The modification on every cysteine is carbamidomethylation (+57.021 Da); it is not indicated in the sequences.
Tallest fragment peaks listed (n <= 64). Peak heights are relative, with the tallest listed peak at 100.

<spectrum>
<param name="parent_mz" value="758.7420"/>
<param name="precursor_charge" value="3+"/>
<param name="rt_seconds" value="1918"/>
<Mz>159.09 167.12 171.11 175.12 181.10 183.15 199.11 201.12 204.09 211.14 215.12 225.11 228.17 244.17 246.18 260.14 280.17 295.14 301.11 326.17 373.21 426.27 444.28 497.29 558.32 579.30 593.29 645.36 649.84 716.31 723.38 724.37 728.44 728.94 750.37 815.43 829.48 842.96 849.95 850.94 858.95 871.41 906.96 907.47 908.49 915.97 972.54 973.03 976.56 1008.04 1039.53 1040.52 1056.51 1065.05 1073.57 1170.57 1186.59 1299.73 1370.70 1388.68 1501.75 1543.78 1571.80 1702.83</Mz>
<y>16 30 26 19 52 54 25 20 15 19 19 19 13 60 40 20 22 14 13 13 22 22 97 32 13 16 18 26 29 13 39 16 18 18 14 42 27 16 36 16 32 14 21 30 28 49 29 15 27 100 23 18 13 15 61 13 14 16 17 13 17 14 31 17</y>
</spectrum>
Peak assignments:
246.18 → y2
444.28 → y4
558.32 → y5
645.36 → y6
829.48 → y8
976.56 → y9
728.44 → y13 2+
842.96 → y15 2+
908.49 → y16 2+
972.54 → y17 2+
1008.04 → y18 2+
1073.57 → y19 2+
260.14 → b2
593.29 → b10 2+
649.84 → b11 2+
723.38 → b12 2+
815.43 → b14 2+
858.95 → b15 2+
915.97 → b16 2+
228.17 → y2-H2O
426.27 → y4-H2O
1065.05 → y19-NH3 2+
849.95 → b15-H2O 2+
906.96 → b16-H2O 2+
907.47 → b16-NH3 2+
171.11 → PT-CO internal
181.10 → PT-H2O internal
183.15 → PI-CO internal
199.11 → PT internal
201.12 → LS internal
211.14 → PI internal
728.94 → y13 2+ isotope
Sequence: KMAQMNDRPIIFALSNPTVK
P(correct): 0.99
Mods: none | Elemental formula: C100H168N28O28S2 | Calculated mass: 2273.2024 Da

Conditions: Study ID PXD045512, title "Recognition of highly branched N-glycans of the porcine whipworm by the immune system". The origin of the sample is Trichuris suis. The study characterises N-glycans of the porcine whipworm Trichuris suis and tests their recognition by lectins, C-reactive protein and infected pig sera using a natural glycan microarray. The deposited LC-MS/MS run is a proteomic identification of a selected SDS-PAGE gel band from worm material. The protease here was trypsin. Spectra from Q Exactive.